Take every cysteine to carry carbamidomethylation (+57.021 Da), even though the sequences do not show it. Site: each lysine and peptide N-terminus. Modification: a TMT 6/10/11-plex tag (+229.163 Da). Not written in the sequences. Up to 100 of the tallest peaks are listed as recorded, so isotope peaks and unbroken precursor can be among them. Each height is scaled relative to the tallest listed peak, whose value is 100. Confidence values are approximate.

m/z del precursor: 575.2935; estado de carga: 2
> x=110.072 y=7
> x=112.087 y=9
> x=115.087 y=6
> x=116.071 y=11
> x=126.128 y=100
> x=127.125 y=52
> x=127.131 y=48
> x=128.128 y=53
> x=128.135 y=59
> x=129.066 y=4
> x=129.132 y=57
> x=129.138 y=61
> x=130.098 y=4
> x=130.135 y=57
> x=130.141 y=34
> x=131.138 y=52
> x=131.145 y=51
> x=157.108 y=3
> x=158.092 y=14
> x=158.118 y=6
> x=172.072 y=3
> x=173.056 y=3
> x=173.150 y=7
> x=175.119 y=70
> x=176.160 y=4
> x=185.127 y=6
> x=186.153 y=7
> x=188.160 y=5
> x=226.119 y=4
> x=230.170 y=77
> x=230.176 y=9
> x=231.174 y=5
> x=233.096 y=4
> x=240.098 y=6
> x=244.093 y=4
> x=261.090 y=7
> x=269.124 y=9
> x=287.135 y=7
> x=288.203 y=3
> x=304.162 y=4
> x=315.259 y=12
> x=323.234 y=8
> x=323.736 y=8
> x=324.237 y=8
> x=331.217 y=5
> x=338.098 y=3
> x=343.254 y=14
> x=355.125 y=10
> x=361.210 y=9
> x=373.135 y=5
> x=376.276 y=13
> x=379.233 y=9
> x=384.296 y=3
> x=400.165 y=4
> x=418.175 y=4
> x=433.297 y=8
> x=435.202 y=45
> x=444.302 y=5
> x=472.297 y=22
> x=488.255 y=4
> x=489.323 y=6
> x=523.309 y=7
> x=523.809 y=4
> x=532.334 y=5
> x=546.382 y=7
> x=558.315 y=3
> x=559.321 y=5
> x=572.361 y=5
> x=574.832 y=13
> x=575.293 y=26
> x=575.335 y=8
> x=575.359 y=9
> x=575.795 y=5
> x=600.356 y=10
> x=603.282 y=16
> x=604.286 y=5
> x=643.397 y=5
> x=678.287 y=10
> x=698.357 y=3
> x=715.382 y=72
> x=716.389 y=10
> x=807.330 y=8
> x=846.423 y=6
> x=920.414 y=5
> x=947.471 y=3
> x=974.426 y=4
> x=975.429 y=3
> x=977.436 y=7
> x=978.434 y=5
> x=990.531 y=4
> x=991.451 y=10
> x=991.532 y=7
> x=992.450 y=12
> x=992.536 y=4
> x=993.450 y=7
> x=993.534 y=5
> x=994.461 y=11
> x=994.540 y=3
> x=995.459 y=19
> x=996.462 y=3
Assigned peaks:
* 175.119 = y1 +R
* 304.162 = y2 +E
* 435.202 = y3 +M
* 678.287 = y5 +QD
* 807.330 = y6 +E
* 343.254 = b1 +L
* 472.297 = b2 +E
* 600.356 = b3 +Q
* 715.382 = b4 +D
* 846.423 = b5 +M
* 157.108 = y1-18
* 158.092 = y1-17
* 287.135 = y2-17
* 418.175 = y3-17
* 698.357 = b4-17
* 315.259 = a1
* 444.302 = a2
* 572.361 = a3
* 575.293 = precursor^2+
* 355.125 = int EQD-18
* 373.135 = int EQD
* 112.087 = R-17 immonium
* 230.170 = whole tag
* 126.128 = reporter ion
* 127.125 = reporter ion
* 127.131 = reporter ion
* 128.128 = reporter ion
* 128.135 = reporter ion
* 129.132 = reporter ion
* 129.138 = reporter ion
* 130.135 = reporter ion
* 130.141 = reporter ion
* 131.138 = reporter ion
* 131.145 = reporter ion
* 231.174 = whole tag isotope
* 575.795 = precursor^2+ isotope
* 716.389 = b4 isotope
Candidate: LEQDMER
Probability: 99%
Other contenders: none found
PTMs: only the fixed ones | Monoisotopic mass: 1148.5699 Da | Bond coverage: 6 of 6 | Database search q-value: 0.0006

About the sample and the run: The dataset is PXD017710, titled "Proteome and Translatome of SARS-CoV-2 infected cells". Sample from Homo sapiens. Recorded for this sample: run type: fraction series; material: cells; fraction: 1. The digestion used trypsin. Instrument and fragmentation method: Q Exactive HF, HCD.